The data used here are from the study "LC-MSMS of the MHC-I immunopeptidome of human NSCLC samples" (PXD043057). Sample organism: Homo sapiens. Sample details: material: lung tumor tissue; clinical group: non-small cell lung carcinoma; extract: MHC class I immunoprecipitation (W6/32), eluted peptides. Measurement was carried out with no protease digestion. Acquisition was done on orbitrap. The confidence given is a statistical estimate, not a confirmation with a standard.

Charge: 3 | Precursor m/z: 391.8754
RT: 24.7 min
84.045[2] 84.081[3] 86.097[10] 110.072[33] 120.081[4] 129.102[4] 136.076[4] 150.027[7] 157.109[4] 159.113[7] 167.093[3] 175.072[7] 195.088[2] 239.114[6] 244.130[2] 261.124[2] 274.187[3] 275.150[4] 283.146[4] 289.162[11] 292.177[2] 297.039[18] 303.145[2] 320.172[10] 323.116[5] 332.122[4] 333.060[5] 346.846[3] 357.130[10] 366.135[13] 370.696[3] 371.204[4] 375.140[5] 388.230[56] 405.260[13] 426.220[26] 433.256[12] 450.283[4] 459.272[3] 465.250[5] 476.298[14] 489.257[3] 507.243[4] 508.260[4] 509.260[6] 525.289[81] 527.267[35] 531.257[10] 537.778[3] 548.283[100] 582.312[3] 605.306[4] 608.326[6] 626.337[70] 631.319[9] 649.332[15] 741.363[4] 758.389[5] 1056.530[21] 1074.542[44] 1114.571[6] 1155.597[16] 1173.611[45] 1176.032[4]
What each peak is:
274.187 → y2 +RV
388.230 → y3 +N
525.289 → y4 +H
626.337 → y5 +T
741.363 → y6 +D
509.260 → y8²⁺ +YI
320.172 → b2 +RY
433.256 → b3 +I
548.283 → b4 +D
649.332 → b5 +T
1056.530 → b8 +HNR
371.204 → y3-NH3
508.260 → y4-NH3
608.326 → y5-H2O
303.145 → b2-NH3
531.257 → b4-NH3
631.319 → b5-H2O
292.177 → a2
405.260 → a3
1173.611 → p
239.114 → internal TH
86.097 → immonium L/I
110.072 → immonium H
136.076 → immonium Y
Shortlist:
1) RYIDTHNRV (confidence 99%)
Elemental formula: C50H80N18O15
Explained intensity: 63%
Backbone bonds with an ion: 8 of 8
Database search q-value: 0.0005
Protein match: Serine/threonine-protein kinase PLK2 (PLK2, Q9NYY3)
Protein positions: 380-388
Organism: Homo sapiens
Residues the ladder does not order: none